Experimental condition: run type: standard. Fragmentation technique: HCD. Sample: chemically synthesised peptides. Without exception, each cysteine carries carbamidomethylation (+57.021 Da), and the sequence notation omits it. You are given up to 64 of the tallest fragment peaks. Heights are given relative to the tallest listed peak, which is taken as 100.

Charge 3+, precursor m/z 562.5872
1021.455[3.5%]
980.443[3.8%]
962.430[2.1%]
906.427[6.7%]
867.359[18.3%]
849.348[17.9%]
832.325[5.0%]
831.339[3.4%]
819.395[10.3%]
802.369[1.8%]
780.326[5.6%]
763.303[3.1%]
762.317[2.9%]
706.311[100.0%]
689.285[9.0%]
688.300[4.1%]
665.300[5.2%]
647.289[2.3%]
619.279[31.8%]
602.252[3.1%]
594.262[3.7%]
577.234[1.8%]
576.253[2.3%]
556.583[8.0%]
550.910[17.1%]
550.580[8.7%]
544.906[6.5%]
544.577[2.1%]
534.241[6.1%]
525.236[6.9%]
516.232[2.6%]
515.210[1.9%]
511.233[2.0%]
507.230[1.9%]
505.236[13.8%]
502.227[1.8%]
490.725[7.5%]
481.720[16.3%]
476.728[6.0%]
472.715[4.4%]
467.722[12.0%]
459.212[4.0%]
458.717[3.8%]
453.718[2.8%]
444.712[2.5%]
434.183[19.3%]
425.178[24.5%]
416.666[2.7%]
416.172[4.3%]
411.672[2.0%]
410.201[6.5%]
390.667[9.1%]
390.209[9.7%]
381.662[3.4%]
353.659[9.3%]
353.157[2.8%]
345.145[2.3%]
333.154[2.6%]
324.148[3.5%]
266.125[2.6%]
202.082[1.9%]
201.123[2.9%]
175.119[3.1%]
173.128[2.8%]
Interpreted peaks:
* 173.128 = int. SL-CO
* 175.119 = y1
* 201.123 = int. SL
* 202.082 = int. SN
* 266.125 = b2
* 324.148 = b7-H2O(2+)
* 333.154 = b7(2+)
* 345.145 = y6-NH3(2+)
* 353.157 = b3
* 353.659 = y6(2+)
* 381.662 = b8-H2O(2+)
* 390.209 = y3
* 390.667 = b8(2+)
* 410.201 = y7(2+)
* 425.178 = b9-H2O(2+)
* 434.183 = b9(2+)
* 444.712 = y8-H2O(2+)
* 453.718 = y8(2+)
* 481.720 = b10-H2O(2+)
* 490.725 = b10(2+)
* 502.227 = y9-H2O(2+)
* 505.236 = y4
* 507.230 = b5
* 511.233 = y9(2+)
* 515.210 = int. PGSADS
* 525.236 = b11-H2O(2+)
* 534.241 = b11(2+)
* 556.583 = p-H2O(3+)
* 576.253 = b6-H2O
* 577.234 = b6-NH3
* 594.262 = b6
* 602.252 = y5-NH3
* 619.279 = y5
* 647.289 = b7-H2O
* 665.300 = b7
* 688.300 = y6-H2O
* 689.285 = y6-NH3
* 706.311 = y6
* 762.317 = b8-H2O
* 763.303 = b8-NH3
* 780.326 = b8
* 802.369 = y7-NH3
* 819.395 = y7
* 849.348 = b9-H2O
* 867.359 = b9
* 906.427 = y8
* 962.430 = b10-H2O
* 980.443 = b10
* 1021.455 = y9
Assignment: QHSPGSADSLSNDSQR, 99%
Formula: C65H104N24O29
Mass error: -0.2 ppm
Intensity explained: 83%
Residues the ladder does not order: Q1-H2, P4-G5, S14-Q15